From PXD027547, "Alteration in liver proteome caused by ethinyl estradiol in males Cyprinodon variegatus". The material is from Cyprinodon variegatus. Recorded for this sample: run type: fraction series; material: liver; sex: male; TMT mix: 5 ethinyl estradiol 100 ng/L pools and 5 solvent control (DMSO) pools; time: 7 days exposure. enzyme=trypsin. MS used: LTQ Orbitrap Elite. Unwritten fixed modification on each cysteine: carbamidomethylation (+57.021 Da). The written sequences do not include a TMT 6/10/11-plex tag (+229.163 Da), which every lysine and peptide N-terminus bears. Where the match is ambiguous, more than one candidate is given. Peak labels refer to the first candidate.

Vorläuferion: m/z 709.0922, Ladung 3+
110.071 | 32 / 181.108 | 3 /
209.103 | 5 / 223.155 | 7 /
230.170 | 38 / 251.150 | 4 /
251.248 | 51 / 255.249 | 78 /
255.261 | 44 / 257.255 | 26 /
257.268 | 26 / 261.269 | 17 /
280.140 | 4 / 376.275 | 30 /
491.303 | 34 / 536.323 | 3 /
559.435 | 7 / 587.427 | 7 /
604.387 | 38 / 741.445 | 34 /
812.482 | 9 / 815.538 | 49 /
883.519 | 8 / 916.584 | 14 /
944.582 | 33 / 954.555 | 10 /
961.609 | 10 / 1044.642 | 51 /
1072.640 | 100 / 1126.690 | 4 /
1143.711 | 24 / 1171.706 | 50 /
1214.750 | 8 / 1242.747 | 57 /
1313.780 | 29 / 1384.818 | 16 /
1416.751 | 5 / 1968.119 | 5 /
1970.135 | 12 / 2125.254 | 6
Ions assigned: b5 1072.640, b7 1242.747, a5 1044.642, b6 1171.706, b3 815.538, y3 604.387, tag ion 230.170, y2 491.303, y4 741.445, b4 944.582, H immonium 110.071, y1 376.275, b8 1313.780, a6 1143.711, b9 1384.818, a4 916.584, y7 954.555, y5 812.482, y6 883.519, a7 1214.750, a1 559.435, b1 587.427, int(HL-CO) 223.155, p 2125.254, int(AH) 209.103, int(HL) 251.150, int(AAH) 280.140, int(AH-CO) 181.108
Rank 1: KLDEQVAAAHLDK
Estimated confidence: 0.99
Mods: only the fixed ones | Chemical formula: C86[13C]12H164N21[15N]3O27 | Theoretical neutral mass: 2124.2511 Da | Precursor mass error: +1.7 ppm | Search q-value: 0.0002 | Protein: adenosylhomocysteinase (A0A3Q2DK66) | Position in protein: 390-402 | Species: Cyprinodon variegatus